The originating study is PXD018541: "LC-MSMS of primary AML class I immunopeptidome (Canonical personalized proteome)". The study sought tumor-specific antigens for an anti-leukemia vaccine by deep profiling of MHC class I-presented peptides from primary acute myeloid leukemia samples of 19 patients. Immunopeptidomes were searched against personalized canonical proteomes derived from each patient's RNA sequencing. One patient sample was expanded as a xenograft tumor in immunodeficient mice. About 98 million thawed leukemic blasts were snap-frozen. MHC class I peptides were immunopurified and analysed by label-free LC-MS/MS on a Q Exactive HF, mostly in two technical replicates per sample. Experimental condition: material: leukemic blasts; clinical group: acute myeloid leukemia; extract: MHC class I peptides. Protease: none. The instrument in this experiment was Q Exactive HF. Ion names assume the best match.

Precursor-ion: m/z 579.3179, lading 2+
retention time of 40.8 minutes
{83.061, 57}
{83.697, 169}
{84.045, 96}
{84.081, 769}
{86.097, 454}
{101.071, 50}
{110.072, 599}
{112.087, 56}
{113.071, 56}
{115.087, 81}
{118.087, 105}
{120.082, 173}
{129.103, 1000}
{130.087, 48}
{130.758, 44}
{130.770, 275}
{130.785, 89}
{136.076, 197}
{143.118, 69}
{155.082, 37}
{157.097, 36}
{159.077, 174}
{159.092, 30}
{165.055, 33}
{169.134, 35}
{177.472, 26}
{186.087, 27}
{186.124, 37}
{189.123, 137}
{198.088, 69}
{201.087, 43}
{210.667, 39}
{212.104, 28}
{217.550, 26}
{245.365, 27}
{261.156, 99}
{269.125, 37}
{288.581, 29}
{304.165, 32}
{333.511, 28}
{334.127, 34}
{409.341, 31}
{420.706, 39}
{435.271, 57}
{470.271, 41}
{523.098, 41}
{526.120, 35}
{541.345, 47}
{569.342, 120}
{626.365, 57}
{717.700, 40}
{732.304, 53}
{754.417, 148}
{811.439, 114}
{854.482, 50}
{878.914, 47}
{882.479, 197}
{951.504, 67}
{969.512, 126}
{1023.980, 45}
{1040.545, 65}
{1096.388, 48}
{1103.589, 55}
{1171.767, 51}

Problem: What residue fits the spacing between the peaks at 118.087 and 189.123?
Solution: Gap 71.036: alanine (A), residue mass 71.037.

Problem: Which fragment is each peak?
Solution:
- y1, 118.087
- y2, 189.123
- b2, 201.087
- b4, 470.271
- b5, 569.342
- b6, 626.365
- b7, 754.417
- b8, 811.439
- b9, 882.479
- b10, 969.512
- b11, 1040.545
- b10-H2O, 951.504
- a5, 541.345
- a9, 854.482
- Imm-E-H2O, 84.045
- Imm-L/I, 86.097
- Imm-Q, 101.071
- Imm-R-NH3, 112.087

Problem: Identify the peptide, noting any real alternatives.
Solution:
- AERLVGQGASAV - 99%

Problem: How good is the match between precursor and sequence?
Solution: We calculate m/z 579.3173, so the error is +1.0 ppm.

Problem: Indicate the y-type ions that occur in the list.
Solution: y1 and y2.

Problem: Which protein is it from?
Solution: 3-hydroxyacyl-CoA dehydrogenase type-2 (HSD17B10, Q99714), residues 27 to 38.

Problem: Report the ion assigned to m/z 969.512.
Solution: mz=969.512; ion=b10; description=the first 10 residues (AERLVGQGAS), charge 1+